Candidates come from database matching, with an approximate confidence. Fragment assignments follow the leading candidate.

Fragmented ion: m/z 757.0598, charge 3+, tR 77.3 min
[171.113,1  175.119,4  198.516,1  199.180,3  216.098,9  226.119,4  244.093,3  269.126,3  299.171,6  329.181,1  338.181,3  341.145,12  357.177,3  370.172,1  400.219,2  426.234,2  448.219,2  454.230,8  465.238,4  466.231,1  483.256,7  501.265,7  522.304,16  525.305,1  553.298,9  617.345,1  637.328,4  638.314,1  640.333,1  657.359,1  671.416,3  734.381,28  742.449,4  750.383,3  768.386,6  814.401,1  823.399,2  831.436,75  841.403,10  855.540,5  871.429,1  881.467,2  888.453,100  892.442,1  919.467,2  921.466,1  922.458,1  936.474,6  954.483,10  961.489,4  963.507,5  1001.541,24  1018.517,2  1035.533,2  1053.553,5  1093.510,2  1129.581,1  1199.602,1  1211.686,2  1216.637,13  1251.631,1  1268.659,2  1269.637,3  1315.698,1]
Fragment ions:
  171.113 b2
  175.119 y1
  216.098 int(SQ)
  226.119 int(PQ)
  244.093 int(QD)
  299.171 b3
  329.181 int(SQL)
  338.181 y2
  341.145 int(PQD)
  357.177 int(QDL)
  400.219 b4
  454.230 int(PQDL)
  483.256 b5-H2O
  501.265 b5
  522.304 y4
  553.298 int(PQDLV)
  637.328 y5
  640.333 int(PQDLVS)
  734.381 y6
  814.401 y7-NH3
  823.399 b8-H2O
  831.436 y7
  841.403 b8
  871.429 y8-NH3
  888.453 y8
  936.474 b9-H2O
  954.483 b9
  1001.541 y9
  1035.533 b10-H2O
  1053.553 b10
  1199.602 y11-NH3
  1216.637 y11
  1251.631 b12-NH3
  1268.659 b12
  1315.698 y12
Top hit: LGQTTPQDLVSQLGPPDAIYR
Confidence: high
Mods: none
Calculated mass: 2268.1750 Da
Precursor error: -7.7 ppm
Measured neutral mass: 2268.158 Da

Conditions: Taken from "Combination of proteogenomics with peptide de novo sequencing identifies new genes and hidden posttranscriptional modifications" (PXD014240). Organism of origin: Sordaria macrospora. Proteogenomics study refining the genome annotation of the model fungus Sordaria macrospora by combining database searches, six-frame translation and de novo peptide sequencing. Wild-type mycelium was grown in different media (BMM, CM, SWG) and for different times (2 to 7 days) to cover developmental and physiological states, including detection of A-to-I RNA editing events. Conditions of this sample: strain: R19027 (wild type); genotype: wild type; genome: PRJNA391581; material: mycelium; time: 7 days; medium: BMM liquid medium; method: trypsin digestion, pH 8. enzyme=trypsin.